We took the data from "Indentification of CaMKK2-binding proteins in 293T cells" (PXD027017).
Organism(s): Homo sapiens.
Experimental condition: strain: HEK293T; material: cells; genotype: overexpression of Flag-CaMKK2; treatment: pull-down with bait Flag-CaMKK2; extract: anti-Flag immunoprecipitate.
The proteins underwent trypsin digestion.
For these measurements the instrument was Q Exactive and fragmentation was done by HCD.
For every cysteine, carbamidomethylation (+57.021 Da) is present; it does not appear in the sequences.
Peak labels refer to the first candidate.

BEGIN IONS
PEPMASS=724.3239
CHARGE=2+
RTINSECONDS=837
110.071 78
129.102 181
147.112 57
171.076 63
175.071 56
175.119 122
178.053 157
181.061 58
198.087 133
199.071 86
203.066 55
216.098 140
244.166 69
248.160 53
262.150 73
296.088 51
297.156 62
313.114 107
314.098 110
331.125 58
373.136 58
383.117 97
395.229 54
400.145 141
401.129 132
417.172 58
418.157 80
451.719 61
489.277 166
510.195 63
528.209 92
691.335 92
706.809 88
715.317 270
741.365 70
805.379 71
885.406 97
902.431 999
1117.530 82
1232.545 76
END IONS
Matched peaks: 175.071 internal SD-CO, 175.119 y1, 198.087 b2-H2O, 199.071 b2-NH3, 203.066 internal SD, 216.098 b2, 262.150 y2, 313.114 b3-H2O, 314.098 b3-NH3, 331.125 b3, 400.145 b4-H2O, 401.129 b4-NH3, 418.157 b4, 451.719 y8++, 489.277 y4, 528.209 b5-H2O, 691.335 y6, 715.317 prec-H2O++, 805.379 y7, 885.406 y8-NH3, 902.431 y8, 1117.530 y10, 1232.545 y11
Proposed sequence: QSDSQPNSDNLSR
How sure: 0.99
Other candidates: none close
Mods: none
Calculated mass: 1446.6335 Da
Explained intensity: 71%
Bond coverage: 9 of 12
Measured neutral mass: 1446.633 Da
Residues the ladder does not order: Q1-S2, S8-D9, N10-L11